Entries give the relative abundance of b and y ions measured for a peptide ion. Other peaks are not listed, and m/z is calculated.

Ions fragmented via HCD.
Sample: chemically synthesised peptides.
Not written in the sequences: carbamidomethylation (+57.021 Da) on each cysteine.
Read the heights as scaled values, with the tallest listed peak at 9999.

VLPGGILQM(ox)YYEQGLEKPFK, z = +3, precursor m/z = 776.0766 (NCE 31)
147.113 (2636) y1; 213.160 (2746) b2; 294.181 (659) y2; 391.234 (9228) y3; 409.742 (659) y7^2; 473.771 (549) y8^2; 519.329 (2966) y4; 648.372 (2087) y5; 761.456 (769) y6; 774.874 (549) y12^2
818.477 (5712) y7; 838.903 (769) y13^2; 895.445 (2527) y14^2; 946.536 (2307) y8; 1009.009 (2417) y17^2; 1057.535 (9999) y18^2; 1075.578 (3625) y9; 1238.642 (2087) y10; 1401.705 (1538) y11; 1548.740 (659) y12

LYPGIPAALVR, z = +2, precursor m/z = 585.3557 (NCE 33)
175.119 (300) y1; 277.155 (700) b2; 313.703 (1300) y6^2; 370.245 (200) y7^2; 431.229 (200) b4; 447.282 (3200) y9^2; 458.309 (200) y4; 528.814 (200) y10^2; 529.346 (300) y5; 626.398 (9999) y6
796.504 (1200) y8; 893.557 (4799) y9

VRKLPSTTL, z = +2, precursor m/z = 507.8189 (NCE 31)
132.102 (2900) y1; 233.150 (9999) y2; 297.708 (800) b5^2; 341.224 (1300) b6^2; 384.272 (1300) b3; 391.748 (3000) b7^2; 442.272 (4099) b8^2; 497.356 (6401) b4; 518.282 (2600) y5; 681.441 (3100) b6
782.488 (5400) b7

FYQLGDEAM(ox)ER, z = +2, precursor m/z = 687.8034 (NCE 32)
175.119 (1100) y1; 304.162 (500) y2; 311.139 (3401) b2; 412.166 (100) y7^2; 439.198 (4199) b3; 451.197 (800) y3; 522.234 (1999) y4; 532.737 (200) y9^2; 552.282 (300) b4; 614.269 (100) y10^2
651.277 (2700) y5; 766.304 (1500) y6; 823.325 (9999) y7; 936.409 (6899) y8; 1064.468 (2600) y9; 1227.531 (200) y10

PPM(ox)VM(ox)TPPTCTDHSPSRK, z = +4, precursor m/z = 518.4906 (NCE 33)
147.113 (300) y1; 342.148 (700) b3; 356.198 (600) y6^2; 429.203 (200) y11^3; 441.217 (3899) b4; 461.554 (1600) y12^3; 464.236 (100) y8^2; 487.299 (2300) y4; 544.251 (1400) y9^2; 574.331 (1700) y5
588.252 (2099) b5; 594.775 (2400) y10^2; 643.301 (9999) y11^2; 689.300 (2600) b6; 691.828 (5698) y12^2; 711.390 (1899) y6; 742.352 (300) y13^2; 826.417 (400) y7; 927.464 (700) y8; 1087.495 (300) y9
1188.543 (300) y10; 1285.595 (200) y11

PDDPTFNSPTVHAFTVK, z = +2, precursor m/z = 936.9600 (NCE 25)
147.113 (400) y1; 246.181 (400) y2; 328.114 (2099) b3; 347.229 (1000) y3; 494.297 (400) y4; 526.214 (600) b5; 565.334 (400) y5; 673.283 (1800) b6; 674.356 (500) y12^2; 702.393 (1400) y6
773.407 (9999) y14^2; 787.326 (1200) b7; 814.373 (500) b15^2; 830.920 (3501) y15^2; 863.907 (400) b16^2; 874.358 (1200) b8; 999.562 (3899) y9; 1086.594 (2800) y10; 1200.637 (2700) y11; 1308.585 (600) b12
1379.623 (500) b13; 1448.753 (400) y13; 1545.806 (1100) y14

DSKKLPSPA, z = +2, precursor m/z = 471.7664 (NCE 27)
187.108 (9999) y2; 203.066 (400) b2; 274.140 (600) y3; 331.161 (200) b3; 335.200 (200) b6^2; 370.737 (1300) y7^2; 371.193 (1200) y4; 378.716 (500) b7^2; 414.253 (7299) y8^2; 427.243 (1400) b8^2
459.256 (700) b4; 484.277 (400) y5; 572.340 (2400) b5; 612.372 (1700) y6; 669.393 (500) b6; 740.466 (700) y7; 756.425 (3701) b7

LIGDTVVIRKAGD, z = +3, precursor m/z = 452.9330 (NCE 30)
134.045 (700) y1; 191.066 (200) y2; 227.175 (900) b2; 262.103 (100) y3; 379.730 (700) y7^2; 390.198 (300) y4; 429.264 (1100) y8^2; 479.788 (2800) y9^2; 537.301 (600) y10^2; 546.299 (700) y5
565.812 (9999) y11^2; 622.354 (2099) y12^2; 659.383 (1999) y6; 758.452 (3601) y7; 857.520 (900) y8; 958.568 (300) y9

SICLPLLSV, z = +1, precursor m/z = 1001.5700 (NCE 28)
201.123 (1000) b2; 205.118 (200) y2; 318.202 (900) y3; 361.154 (6098) b3; 431.286 (100) y4; 474.238 (1999) b4; 528.339 (9999) y5; 571.291 (1200) b5; 641.423 (1100) y6; 684.375 (2800) b6
797.459 (1400) b7; 801.454 (200) y7; 884.491 (400) b8

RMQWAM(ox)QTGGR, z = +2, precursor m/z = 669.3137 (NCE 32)
175.119 (9999) y1; 288.149 (1379) b2; 289.162 (3103) y3; 390.210 (1723) y4; 416.207 (2759) b3; 518.268 (1723) y5; 602.287 (3447) b4; 673.324 (5170) b5; 820.359 (1034) b6; 922.420 (1379) y8
948.418 (1034) b7; 1049.466 (1723) b8; 1050.479 (2069) y9; 1163.508 (1379) b10; 1181.519 (2759) y10

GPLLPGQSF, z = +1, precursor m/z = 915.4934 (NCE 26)
268.166 (700) b3; 381.177 (100) y3; 381.250 (400) b4; 478.302 (200) b5; 535.251 (9999) y5; 648.335 (1000) y6; 663.382 (700) b7; 750.414 (400) b8